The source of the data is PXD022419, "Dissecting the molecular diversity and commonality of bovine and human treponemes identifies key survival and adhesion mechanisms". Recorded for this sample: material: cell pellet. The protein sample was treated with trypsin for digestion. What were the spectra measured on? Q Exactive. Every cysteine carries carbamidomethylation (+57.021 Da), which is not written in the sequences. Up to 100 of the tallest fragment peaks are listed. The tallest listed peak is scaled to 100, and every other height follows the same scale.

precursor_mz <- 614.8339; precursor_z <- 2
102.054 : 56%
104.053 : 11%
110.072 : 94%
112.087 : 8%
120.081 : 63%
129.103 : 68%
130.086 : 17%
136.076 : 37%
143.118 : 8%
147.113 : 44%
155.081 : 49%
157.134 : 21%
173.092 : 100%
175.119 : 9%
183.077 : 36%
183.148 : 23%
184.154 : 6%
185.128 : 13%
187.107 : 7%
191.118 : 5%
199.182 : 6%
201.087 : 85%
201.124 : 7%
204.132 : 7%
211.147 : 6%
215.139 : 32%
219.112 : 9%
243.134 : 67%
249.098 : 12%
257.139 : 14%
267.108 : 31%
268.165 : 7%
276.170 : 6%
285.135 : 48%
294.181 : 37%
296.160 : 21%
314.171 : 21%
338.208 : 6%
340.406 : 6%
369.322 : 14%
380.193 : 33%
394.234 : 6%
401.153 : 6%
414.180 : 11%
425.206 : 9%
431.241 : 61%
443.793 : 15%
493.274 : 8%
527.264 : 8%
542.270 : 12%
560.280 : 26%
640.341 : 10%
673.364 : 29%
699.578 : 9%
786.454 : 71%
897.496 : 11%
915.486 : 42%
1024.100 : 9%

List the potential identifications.
EALELLEHFK, probability 99%

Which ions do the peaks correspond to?
147.11: y1; 294.18: y2; 431.24: y3; 560.28: y4; 673.36: y5; 786.45: y6; 915.49: y7; 201.09: b2; 314.17: b3; 129.10: y1-H2O; 130.09: y1-NH3; 276.17: y2-H2O; 542.27: y4-H2O; 183.08: b2-H2O; 296.16: b3-H2O; 425.21: b4-H2O; 102.05: a1; 173.09: a2; 157.13: int AL-CO; 185.13: int AL; 215.14: int LE-CO; 243.13: int LE; 249.10: int EH-H2O; 257.14: int HF-CO; 267.11: int EH; 285.14: int HF; 380.19: int LEH; 414.18: int EHF; 493.27: int LLEH; 527.26: int LEHF; 110.07: immonium H; 120.08: immonium F

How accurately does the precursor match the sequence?
The m/z should be 614.8322 in theory, so the error is +2.7 ppm.

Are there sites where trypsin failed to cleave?
Count: 0.

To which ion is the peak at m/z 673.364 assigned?
Ion y5 is the peak at m/z 673.364: the last 5 residues (LEHFK), charge 1+.

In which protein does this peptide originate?
DUF2156 domain-containing protein (FUT82_09750, A0A0B7GVK1, Treponema phagedenis), residues 192 to 201.